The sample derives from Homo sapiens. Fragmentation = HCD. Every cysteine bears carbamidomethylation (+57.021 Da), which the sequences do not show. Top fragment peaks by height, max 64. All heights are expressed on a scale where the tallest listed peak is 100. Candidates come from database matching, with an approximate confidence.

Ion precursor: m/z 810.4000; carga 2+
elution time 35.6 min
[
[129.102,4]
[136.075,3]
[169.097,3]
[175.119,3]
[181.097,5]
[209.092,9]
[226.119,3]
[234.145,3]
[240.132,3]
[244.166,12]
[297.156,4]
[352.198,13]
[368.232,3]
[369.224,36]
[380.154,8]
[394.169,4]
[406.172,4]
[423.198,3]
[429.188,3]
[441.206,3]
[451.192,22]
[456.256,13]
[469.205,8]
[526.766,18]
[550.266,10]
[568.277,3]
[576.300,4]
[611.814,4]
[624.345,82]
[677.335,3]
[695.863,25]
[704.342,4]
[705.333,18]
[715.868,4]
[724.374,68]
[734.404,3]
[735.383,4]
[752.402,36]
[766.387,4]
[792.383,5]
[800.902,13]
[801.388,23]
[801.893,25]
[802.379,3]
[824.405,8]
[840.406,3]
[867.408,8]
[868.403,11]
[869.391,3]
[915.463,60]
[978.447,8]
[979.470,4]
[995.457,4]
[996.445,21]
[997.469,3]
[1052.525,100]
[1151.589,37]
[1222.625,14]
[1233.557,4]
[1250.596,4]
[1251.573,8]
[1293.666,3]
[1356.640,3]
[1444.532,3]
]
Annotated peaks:
- 136.08: imm(Y)
- 169.10: int. PA
- 175.12: y1
- 226.12: int. QP
- 240.13: int. PAA
- 297.16: int. QPA
- 352.20: y3-NH3
- 369.22: y3
- 380.15: b5-H2O
- 429.19: int. HYQ
- 441.21: a6
- 451.19: b6-H2O
- 456.26: y4
- 469.21: b6
- 526.77: y9^2
- 550.27: b7-H2O
- 568.28: b7
- 576.30: y10^2
- 611.81: y11^2
- 624.35: y6
- 677.34: a8
- 695.86: y13^2
- 705.33: b8
- 715.87: y14-NH3^2
- 724.37: y14^2
- 735.38: y7-NH3
- 752.40: y7
- 801.39: precursor-H2O^2
- 801.89: precursor-NH3^2
- 915.46: y8
- 978.45: b10-H2O
- 996.45: b10
- 1052.53: y9
- 1151.59: y10
- 1222.63: y11
- 1233.56: b13-H2O
- 1251.57: b13
- 1293.67: y12
Shortlist:
#1 GN[Deamidated]GPAAVHYQPASPPR 0.99
Modifications: deamidation on N2
Formula: C71H106N22O22
Theoretical neutral mass: 1618.7852 Da
Bonds covered: 12 of 15
From protein: Protein N-terminal glutamine amidohydrolase (NTAQ1, Q96HA8)
Protein positions: 3-18
Taxon: Homo sapiens
Observed mass: 1618.785 Da
Residues the ladder does not order: G1-N2, P11-A12